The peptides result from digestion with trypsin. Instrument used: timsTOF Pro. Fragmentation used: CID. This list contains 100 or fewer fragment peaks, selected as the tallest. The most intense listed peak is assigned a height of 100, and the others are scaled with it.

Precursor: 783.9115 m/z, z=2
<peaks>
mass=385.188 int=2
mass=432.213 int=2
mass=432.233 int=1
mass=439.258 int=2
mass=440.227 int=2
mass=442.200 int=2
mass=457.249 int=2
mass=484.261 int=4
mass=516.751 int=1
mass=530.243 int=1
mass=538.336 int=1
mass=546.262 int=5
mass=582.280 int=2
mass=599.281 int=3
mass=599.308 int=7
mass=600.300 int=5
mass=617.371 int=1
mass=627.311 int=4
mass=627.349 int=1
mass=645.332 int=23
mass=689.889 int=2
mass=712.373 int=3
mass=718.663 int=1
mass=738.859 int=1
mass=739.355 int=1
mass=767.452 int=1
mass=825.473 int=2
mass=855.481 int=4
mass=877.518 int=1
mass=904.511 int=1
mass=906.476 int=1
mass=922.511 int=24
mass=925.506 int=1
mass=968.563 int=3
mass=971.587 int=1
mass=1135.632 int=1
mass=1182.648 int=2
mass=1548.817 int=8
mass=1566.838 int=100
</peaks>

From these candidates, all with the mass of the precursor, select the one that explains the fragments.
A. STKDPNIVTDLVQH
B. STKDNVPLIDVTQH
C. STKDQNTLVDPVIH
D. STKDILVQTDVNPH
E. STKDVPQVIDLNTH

Answer: B, STKDNVPLIDVTQH. Ion matches (b and y): 3 for A, 10 for B, 3 for C, 2 for D and 5 for E.

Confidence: very high
Ion assignments:
385.19 y3
432.21 b4
439.26 PLID internal
457.25 KDNV internal
484.26 y4
546.26 b5
599.28 y5
627.31 b6-H2O
645.33 b6
689.89 y12^2
712.37 y6
825.47 y7
855.48 b8
904.51 y8-H2O
922.51 y8
968.56 b9
1135.63 y10
1182.65 b11
1566.84 p